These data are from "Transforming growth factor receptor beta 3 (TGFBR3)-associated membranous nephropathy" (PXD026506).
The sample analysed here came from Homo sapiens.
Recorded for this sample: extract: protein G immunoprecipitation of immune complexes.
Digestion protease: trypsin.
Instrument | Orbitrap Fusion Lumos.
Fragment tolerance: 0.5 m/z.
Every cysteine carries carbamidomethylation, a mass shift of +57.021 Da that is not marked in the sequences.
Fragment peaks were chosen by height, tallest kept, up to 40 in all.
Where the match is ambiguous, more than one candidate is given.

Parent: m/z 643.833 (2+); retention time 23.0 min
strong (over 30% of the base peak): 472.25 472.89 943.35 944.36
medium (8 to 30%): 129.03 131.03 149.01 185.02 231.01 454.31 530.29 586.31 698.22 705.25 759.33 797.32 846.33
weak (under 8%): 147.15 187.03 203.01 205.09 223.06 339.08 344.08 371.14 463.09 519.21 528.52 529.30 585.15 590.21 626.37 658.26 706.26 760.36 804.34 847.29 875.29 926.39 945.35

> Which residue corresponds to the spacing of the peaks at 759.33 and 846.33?
Taking the difference yields 87.00, in agreement with serine (S), residue mass 87.03.

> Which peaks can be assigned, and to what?
147.15 is y1 | 530.29 is y5 | 658.26 is y6 | 759.33 is y7 | 846.33 is y8 | 943.35 is y9 | 472.25 is y9++ | 586.31 is y11++ | 231.01 is b2 | 344.08 is b3 | 129.03 is y1-H2O | 371.14 is y7-H2O++ | 926.39 is y9-NH3 | 797.32 is b8-NH3 | 203.01 is a2 | 760.36 is y7 iso1 | 847.29 is y8 iso1 | 944.36 is y9 iso1

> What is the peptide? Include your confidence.
* DDIPSTQGNLVK | 99%

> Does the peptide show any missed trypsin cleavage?
The peptide contains none.

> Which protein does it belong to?
Transforming growth factor beta receptor type 3 (TGFBR3, Q03167), residues 318 to 329.

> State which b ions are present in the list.
b2 and b3.